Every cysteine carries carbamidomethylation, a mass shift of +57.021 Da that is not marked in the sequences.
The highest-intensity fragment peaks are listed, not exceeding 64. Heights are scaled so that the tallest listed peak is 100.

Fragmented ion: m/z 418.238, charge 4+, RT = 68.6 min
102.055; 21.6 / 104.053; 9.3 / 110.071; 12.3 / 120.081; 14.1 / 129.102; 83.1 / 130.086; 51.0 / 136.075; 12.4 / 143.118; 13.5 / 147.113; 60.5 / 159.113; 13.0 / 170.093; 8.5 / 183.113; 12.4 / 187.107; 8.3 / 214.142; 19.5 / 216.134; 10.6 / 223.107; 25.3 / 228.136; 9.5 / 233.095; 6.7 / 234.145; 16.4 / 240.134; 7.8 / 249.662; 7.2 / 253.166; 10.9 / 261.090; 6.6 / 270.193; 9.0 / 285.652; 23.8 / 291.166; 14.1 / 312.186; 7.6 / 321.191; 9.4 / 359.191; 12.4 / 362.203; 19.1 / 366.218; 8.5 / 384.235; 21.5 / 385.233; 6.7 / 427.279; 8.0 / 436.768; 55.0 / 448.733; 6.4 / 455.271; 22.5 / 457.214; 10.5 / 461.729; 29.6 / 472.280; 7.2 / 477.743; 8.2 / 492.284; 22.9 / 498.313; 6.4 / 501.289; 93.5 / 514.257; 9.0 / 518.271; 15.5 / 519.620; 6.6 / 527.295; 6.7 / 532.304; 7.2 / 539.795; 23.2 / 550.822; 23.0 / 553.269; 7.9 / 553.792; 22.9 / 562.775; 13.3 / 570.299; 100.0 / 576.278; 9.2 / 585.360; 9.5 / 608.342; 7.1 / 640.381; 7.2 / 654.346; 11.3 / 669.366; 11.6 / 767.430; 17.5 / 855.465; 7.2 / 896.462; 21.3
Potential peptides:
- LRNADVEARIGIAGSK (0.99)
Molecular formula: C70H124N24O23
Intensity explained: 61%
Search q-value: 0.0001
Protein: Nuclear factor of activated T-cells 5 (NFAT5, O94916)
Observed mass: 1668.923 Da
Residues the ladder does not order: A8-I10, G11-I12
Peak identities:
102.055 immonium E
129.102 y1-H2O+
130.086 y1-NH3+
147.113 y1+
216.134 y2-H2O+
234.145 y2+
253.166 b2-NH3+
270.193 b2+
285.652 b5++
291.166 y3+
362.203 y4+
384.235 b3+
427.279 a4+
436.768 y9++
455.271 b4+
457.214 int RNAD
492.284 y10-H2O++
501.289 y10++
519.620 y15+++
532.304 y6+
550.822 y11++
553.269 b5-NH3+
570.299 b5+
608.342 y12++
669.366 b6+

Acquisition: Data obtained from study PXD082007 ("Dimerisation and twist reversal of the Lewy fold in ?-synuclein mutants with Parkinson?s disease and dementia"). Sample organism: Homo sapiens. Conditions of this sample: material: brain; extract: sarkosyl-insoluble fraction; method: label-free LC-MS/MS, Q Exactive Plus. Protease used: trypsin. Fragmentation type: HCD.